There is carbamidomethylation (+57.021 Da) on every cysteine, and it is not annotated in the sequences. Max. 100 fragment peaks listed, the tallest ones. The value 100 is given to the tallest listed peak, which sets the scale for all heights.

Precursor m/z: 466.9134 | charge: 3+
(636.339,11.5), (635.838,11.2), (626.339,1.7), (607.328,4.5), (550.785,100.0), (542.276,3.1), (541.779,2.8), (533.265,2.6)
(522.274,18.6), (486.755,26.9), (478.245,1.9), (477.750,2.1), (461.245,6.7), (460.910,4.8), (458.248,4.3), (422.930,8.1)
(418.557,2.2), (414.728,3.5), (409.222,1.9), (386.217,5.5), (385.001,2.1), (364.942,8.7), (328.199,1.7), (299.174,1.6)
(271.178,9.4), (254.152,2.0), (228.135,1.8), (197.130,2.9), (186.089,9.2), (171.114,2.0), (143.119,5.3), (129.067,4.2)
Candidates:
#1 GAGLGAGSGGATRPGGR [99%]
Elemental formula: C55H95N23O20 | Calculated monoisotopic mass: 1397.7124 Da | Explained intensity: 89% | Cleavages seen: 8 of 16 | Source protein: Induced myeloid leukemia cell differentiation protein Mcl-1 (MCL1, Q07820) | Protein's organism: Homo sapiens | Residues the ladder does not order: G1-A2, G9-R13, P14-R17
Fragment assignments:
129.067: b2
143.119: int. GL-CO
171.114: int. GL
186.089: b3
228.135: int. GLG
271.178: a4
299.174: b4
386.217: y4
409.222: b6-H2O
414.728: y9²⁺
458.248: y10²⁺
460.910: precursor-H2O³⁺
461.245: precursor-H2O³⁺ isotope
477.750: y11-H2O²⁺
478.245: y11-NH3²⁺
486.755: y11²⁺
522.274: y12²⁺
541.779: y13-H2O²⁺
542.276: y13-NH3²⁺
550.785: y13²⁺
607.328: y14²⁺
626.339: y6-NH3
635.838: y15²⁺
636.339: y15²⁺ isotope

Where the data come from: Sample origin: Homo sapiens. The fragmentation method was HCD.